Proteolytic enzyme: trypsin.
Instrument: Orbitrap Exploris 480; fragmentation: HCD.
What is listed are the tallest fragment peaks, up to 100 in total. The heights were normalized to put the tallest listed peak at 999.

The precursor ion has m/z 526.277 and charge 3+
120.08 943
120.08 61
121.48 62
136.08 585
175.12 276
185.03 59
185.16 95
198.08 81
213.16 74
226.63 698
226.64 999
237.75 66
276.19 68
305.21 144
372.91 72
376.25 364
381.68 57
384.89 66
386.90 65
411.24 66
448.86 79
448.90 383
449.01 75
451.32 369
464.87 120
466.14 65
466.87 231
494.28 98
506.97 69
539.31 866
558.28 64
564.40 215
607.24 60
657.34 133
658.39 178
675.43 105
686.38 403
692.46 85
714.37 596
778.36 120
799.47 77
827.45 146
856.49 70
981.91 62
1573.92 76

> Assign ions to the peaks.
120.08 = F immonium; 539.31 = b2; 714.37 = y6-CH4SO; 136.08 = Y immonium; 686.38 = b3; 376.25 = b1; 175.12 = y1; 658.39 = a3; 827.45 = y7-CH4SO; 305.21 = whole tag; 657.34 = y5-CH4SO; 778.36 = y6; 494.28 = y4-CH4SO; 799.47 = b4; 856.49 = b5; 411.24 = y3; 558.28 = y4

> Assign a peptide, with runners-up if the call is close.
[+304.2071]-AYFLGYM[+15.9949]VHR (confidence 0.99)

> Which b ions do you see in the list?
b1, b2, b3, b4 and b5.

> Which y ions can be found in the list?
y1, y3, y4 and y6.

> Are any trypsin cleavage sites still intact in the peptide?
None were missed.